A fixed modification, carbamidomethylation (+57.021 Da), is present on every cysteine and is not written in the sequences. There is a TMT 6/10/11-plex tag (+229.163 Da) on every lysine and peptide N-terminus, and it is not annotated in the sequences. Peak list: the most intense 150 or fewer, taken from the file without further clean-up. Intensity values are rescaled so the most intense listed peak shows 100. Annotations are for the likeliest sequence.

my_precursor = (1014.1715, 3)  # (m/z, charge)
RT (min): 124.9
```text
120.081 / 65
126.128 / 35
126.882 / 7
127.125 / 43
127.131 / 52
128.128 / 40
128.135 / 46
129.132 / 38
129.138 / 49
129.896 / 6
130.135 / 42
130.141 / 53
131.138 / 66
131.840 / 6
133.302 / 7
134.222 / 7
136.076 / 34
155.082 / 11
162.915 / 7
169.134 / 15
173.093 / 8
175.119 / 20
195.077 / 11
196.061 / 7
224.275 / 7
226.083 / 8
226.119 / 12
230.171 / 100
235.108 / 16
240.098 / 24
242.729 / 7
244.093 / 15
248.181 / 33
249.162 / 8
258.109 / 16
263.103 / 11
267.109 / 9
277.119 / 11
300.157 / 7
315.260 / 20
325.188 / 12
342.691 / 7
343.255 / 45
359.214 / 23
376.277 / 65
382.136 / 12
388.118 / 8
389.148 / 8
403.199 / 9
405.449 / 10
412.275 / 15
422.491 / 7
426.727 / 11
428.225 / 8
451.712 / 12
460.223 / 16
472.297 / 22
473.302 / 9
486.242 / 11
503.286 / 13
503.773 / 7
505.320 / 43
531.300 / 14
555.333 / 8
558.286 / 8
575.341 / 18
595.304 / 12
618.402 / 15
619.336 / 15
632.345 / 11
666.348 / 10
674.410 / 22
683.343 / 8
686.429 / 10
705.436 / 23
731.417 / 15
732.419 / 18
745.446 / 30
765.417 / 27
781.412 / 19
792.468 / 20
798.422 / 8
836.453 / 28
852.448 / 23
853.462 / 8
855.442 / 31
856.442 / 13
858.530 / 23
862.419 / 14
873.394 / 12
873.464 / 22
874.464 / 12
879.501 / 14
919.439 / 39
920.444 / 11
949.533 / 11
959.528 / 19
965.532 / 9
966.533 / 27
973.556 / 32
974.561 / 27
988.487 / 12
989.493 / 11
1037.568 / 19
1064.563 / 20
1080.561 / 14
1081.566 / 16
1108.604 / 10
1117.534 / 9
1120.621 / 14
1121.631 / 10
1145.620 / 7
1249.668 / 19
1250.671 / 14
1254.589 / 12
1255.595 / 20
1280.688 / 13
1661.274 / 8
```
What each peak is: y1 at 175.12, y6 at 873.46, y7 at 988.49, y8 at 1117.53, y9 at 1254.59, b1 at 359.21, b2 at 472.30, b3 at 619.34, b5 at 862.42, b6 at 919.44, b3-CH4SO at 555.33, b5-CH4SO at 798.42, b6-CH4SO at 855.44, immonium F at 120.08, immonium Y at 136.08, cleaved tag at 230.17, reporter at 126.13, reporter at 127.13, reporter at 127.13, reporter at 128.13, reporter at 128.14, reporter at 129.13, reporter at 129.14, reporter at 130.14, reporter at 130.14, reporter at 131.14, b2 isotope at 473.30, b6-CH4SO isotope at 856.44, y6 isotope at 874.46, b6 isotope at 920.44, y7 isotope at 989.49
Possible peptides:
- ELM[Oxidation]ENGPVQALMEVHEDFFLYQR	90%
Mods: oxidation on M3
Formula: C133[13C]4H207N32[15N]O41S2
Calculated mass: 3039.4673 Da
Precursor error: +8.3 ppm
Intensity explained: 42%
Protein: Tubulointerstitial nephritis antigen-like (Tinagl1, Q99JR5)
Order taken from the database: E4-N5, P7-V14, F18-Q22

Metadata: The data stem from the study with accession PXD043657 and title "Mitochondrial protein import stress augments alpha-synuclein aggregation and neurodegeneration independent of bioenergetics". Sample: Mus musculus. Sample details: material: spinal cord, Triton X-100 insoluble fraction; extract: 0.5% Triton X-100 insoluble fraction. Digestion was done with trypsin. Instrument for these spectra: Orbitrap Fusion Lumos.